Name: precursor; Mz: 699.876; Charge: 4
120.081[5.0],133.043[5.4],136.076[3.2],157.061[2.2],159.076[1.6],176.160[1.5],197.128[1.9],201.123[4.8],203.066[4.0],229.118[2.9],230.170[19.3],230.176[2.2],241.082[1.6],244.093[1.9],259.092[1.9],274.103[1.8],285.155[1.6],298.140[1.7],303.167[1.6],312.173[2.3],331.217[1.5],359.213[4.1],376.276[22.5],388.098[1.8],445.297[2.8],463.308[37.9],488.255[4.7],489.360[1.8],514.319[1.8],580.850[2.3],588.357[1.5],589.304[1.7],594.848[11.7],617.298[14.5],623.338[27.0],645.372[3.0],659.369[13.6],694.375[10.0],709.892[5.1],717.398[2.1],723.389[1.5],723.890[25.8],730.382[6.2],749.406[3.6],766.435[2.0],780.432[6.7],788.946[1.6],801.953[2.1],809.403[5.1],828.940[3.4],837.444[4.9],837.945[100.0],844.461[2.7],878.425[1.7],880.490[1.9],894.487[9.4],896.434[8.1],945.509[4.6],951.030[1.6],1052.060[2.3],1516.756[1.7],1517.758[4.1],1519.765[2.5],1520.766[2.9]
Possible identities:
- (+229.16)-EEEITK(+229.16)EEIDILSDAC(+57.02)SK(+229.16) | 99%
Modifications: a TMT 6/10/11-plex tag on the N-terminus, a TMT 6/10/11-plex tag on K6, carbamidomethylation on C16 and a TMT 6/10/11-plex tag on K18 | Chemical formula: C111[13C]12H205N24[15N]3O43S | Calculated mass: 2795.4719 Da | Share of listed intensity explained: 83% | Backbone bonds with an ion: 16 of 17 | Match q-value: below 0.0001 | From protein: Mitochondrial proton/calcium exchanger protein (LETM1, O95202) | Location: 537-554 | Observed mass: 2795.475 Da
Peak labels:
120.081[5.0] "unassigned",133.043[5.4] "imm. C(cam)",136.076[3.2] "unassigned",157.061[2.2] "unassigned",159.076[1.6] "unassigned",176.160[1.5] "unassigned",197.128[1.9] "unassigned",201.123[4.8] "internal LS",203.066[4.0] "internal SD",229.118[2.9] "internal ID",230.170[19.3] "intact tag",230.176[2.2] "unassigned",241.082[1.6] "internal EE-H2O",244.093[1.9] "unassigned",259.092[1.9] "internal EE",274.103[1.8] "internal SDA",285.155[1.6] "unassigned",298.140[1.7] "unassigned",303.167[1.6] "y(3)-H2O^2+",312.173[2.3] "y(3)^2+",331.217[1.5] "a(1)",359.213[4.1] "b(1)",376.276[22.5] "y(1)",388.098[1.8] "unassigned",445.297[2.8] "y(2)-H2O",463.308[37.9] "y(2)",488.255[4.7] "b(2)",489.360[1.8] "unassigned",514.319[1.8] "unassigned",580.850[2.3] "unassigned",588.357[1.5] "internal TK(+229.16)E",589.304[1.7] "a(3)",594.848[11.7] "b(6)^2+",617.298[14.5] "b(3)",623.338[27.0] "y(3)",645.372[3.0] "unassigned",659.369[13.6] "b(7)^2+",694.375[10.0] "y(4)",709.892[5.1] "unassigned",717.398[2.1] "internal TK(+229.16)EE",723.389[1.5] "unassigned",723.890[25.8] "b(8)^2+",730.382[6.2] "b(4)",749.406[3.6] "unassigned",766.435[2.0] "unassigned",780.432[6.7] "b(9)^2+",788.946[1.6] "unassigned",801.953[2.1] "unassigned",809.403[5.1] "y(5)",828.940[3.4] "b(10)-H2O^2+",837.444[4.9] "unassigned",837.945[100.0] "b(10)^2+",844.461[2.7] "unassigned",878.425[1.7] "y(6)-H2O",880.490[1.9] "unassigned",894.487[9.4] "b(11)^2+",896.434[8.1] "y(6)",945.509[4.6] "unassigned",951.030[1.6] "b(12)^2+",1052.060[2.3] "b(14)^2+",1516.756[1.7] "unassigned",1517.758[4.1] "unassigned",1519.765[2.5] "unassigned",1520.766[2.9] "unassigned"

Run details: The sample was obtained from Homo sapiens. Sample conditions: run type: fraction series; material: cells; fraction: 2. Digestion: trypsin. Peptides were fragmented with HCD and the spectra were recorded on Q Exactive HF.